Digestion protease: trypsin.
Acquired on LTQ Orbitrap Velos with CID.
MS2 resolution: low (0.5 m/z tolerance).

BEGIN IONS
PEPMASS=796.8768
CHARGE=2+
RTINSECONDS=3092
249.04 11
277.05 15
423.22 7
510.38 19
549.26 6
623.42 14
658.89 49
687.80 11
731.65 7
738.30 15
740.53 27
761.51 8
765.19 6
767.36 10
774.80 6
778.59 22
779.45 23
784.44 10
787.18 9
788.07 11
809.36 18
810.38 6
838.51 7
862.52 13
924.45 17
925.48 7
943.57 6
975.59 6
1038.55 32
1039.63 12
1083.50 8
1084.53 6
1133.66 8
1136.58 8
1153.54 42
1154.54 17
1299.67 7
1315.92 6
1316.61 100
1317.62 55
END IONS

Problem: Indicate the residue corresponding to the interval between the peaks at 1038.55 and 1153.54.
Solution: Gap of 114.99 observed, consistent with residue mass 115.03 for aspartate (D).

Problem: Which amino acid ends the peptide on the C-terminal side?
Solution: K = lysine.

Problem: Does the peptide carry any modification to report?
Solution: No, none to report.

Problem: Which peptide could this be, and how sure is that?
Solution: {"IYYDNDADLSYLK": 0.99}

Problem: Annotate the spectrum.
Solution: 249.04 a(2)+ | 277.05 b(2)+ | 423.22 y(3)+ | 510.38 y(4)+ | 623.42 y(5)+ | 658.89 y(11)++ | 738.30 y(6)+ | 740.53 y(12)++ | 767.36 b(6)-NH3+ | 784.44 b(6)+ | 788.07 precursor-H2O++ | 809.36 y(7)+ | 810.38 y(7)+ 13C | 838.51 b(7)-NH3+ | 924.45 y(8)+ | 925.48 y(8)+ 13C | 1038.55 y(9)+ | 1039.63 y(9)+ 13C | 1083.50 b(9)+ | 1084.53 b(9)+ 13C | 1136.58 y(10)-NH3+ | 1153.54 y(10)+ | 1154.54 y(10)+ 13C | 1299.67 y(11)-NH3+ | 1316.61 y(11)+ | 1317.62 y(11)+ 13C

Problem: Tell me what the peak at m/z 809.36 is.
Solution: The ion y(7)+ accounts for m/z 809.36: the last 7 residues (ADLSYLK), charge 1+.

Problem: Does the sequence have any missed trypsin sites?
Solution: Zero.

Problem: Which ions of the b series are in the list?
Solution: b2, b6 and b9.

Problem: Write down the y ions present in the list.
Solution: y3, y4, y5, y6, y7, y8, y9, y10, y11 and y12.